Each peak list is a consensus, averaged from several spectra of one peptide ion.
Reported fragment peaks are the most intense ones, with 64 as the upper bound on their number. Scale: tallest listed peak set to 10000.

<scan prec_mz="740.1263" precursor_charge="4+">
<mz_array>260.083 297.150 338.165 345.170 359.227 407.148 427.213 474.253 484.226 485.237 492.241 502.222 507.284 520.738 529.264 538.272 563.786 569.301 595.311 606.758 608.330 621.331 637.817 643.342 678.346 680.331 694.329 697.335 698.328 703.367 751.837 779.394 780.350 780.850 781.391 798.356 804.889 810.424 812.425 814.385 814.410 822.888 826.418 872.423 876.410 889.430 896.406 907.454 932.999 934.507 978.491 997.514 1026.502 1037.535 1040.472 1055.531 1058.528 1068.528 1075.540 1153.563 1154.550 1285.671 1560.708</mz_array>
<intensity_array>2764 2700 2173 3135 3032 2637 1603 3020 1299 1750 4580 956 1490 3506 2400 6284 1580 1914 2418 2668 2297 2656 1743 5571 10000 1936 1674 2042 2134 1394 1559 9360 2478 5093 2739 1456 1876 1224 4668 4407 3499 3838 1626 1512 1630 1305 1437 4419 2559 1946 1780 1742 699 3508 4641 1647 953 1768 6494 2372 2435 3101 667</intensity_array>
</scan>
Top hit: FPHFPAIDDLFSDGIPLPAQTGFDAIR - almost certain
Mods: none; Elemental formula: C139H201N33O39; Calculated monoisotopic mass: 2956.4759 Da; Explained intensity: 52%; Order not shown by the fragments: F1-A6, F11-S12, P16-L17, D24-R27
What each peak is: 678.346 = y6 | 779.394 = y7 | 1075.540 = y10 | 538.272 = y10++ | 643.342 = y12++ | 1040.472 = b9 | 907.454 = y8 | 520.738 = b9++ | 1285.671 = y12 | 474.253 = y4 | 260.083 = SDG internal | 297.150 = PAQ internal | 621.331 = y5 | 407.148 = FSDG internal | 780.350 = b14++ | 1154.550 = b10 M+1 | 1153.563 = b10 | 608.330 = PLPAQT internal | 697.335 = b6 | 978.491 = y9 | 694.329 = b12++ | 876.410 = b16-H2O++ | 751.837 = b13++ | 507.284 = PLPAQ internal | 889.430 = y8-H2O | 810.424 = b7 | 1058.528 = y10-NH3

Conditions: The biological material was derived from Zea mays. Fragmentation = CID.